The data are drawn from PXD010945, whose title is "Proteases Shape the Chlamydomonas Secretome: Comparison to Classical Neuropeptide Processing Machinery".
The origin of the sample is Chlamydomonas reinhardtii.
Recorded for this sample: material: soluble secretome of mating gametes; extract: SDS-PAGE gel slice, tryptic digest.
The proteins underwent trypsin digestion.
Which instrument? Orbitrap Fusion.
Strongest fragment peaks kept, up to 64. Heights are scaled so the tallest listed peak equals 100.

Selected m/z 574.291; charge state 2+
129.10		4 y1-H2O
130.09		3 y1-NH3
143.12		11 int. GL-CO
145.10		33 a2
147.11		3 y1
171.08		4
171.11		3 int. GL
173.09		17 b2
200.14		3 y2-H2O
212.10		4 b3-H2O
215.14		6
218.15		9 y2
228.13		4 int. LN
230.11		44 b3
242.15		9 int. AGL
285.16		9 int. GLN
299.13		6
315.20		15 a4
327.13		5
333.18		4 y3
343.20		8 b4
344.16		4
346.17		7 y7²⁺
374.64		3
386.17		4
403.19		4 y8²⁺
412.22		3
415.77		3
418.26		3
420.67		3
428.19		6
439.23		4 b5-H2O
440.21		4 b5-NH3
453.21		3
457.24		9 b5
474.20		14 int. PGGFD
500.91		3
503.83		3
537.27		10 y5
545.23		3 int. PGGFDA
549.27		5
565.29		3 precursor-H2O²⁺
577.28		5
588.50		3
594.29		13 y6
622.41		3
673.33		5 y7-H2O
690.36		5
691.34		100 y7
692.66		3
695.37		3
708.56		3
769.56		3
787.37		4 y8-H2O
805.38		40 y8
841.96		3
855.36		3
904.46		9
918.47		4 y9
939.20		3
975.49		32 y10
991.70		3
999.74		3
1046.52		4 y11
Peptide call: TAGLNPGGFDAK
Reliability: almost certain, 99%
PTMs: none; Elemental formula: C50H78N14O17; Theoretical neutral mass: 1146.5669 Da; Intensity explained: 80%; Protein match: NADH:flavin oxidoreductase/NADH oxidase N-terminal domain-containing protein (CHLRE_17g727300v5, A8J6R7); Stretches of unproven order: G8-F9